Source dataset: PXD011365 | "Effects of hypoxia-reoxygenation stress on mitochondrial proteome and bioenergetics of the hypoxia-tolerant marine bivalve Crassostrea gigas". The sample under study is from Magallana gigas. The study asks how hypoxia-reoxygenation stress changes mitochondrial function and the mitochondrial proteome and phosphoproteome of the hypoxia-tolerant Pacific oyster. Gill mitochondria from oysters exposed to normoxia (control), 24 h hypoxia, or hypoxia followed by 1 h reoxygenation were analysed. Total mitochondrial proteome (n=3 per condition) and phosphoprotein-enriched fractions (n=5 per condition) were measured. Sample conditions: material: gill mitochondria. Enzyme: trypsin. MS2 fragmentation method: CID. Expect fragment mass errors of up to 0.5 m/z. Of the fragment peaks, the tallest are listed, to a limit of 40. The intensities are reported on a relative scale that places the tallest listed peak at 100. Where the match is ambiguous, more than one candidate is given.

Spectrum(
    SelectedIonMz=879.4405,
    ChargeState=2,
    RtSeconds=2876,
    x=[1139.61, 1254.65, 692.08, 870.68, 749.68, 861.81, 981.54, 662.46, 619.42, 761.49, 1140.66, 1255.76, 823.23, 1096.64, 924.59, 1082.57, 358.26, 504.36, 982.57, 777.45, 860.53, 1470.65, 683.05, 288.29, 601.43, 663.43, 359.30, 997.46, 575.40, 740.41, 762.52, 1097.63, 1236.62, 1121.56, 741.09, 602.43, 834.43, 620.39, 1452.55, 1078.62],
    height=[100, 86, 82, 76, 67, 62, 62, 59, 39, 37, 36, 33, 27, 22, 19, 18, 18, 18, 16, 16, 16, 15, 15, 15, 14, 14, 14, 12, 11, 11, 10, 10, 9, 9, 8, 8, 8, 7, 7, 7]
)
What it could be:
- IFDKDGTGYVSASELR - 99%
Mods: none
Precursor mass error: +1.9 ppm
Explained intensity: 90%
Backbone bonds with an ion: 12 of 15
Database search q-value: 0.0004
Peak labels: y2 = 288.29, b3-H2O = 358.26, y4 or b4 = 504.36, y5 = 575.40, b5-H2O = 601.43, b5 = 619.42, b5 M+1 = 620.39, y6 = 662.46, y6 M+1 = 663.43, y13-H2O++ = 683.05, y13++ = 692.08, y14-H2O++ = 740.41, y14++ = 749.68, y7 = 761.49, y7 M+1 = 762.52, b7 = 777.45, y15++ = 823.23, b8 = 834.43, parent-H2O++ = 870.68, y8 = 924.59, y9 = 981.54, y9 M+1 = 982.57, b9 = 997.46, b10-H2O = 1078.62, y10 = 1082.57, b10 = 1096.64, b10 M+1 = 1097.63, y11-H2O = 1121.56, y11 = 1139.61, y11 M+1 = 1140.66, b12-H2O or y12-H2O = 1236.62, y12 = 1254.65, y12 M+1 = 1255.76, b14-H2O = 1452.55, b14 = 1470.65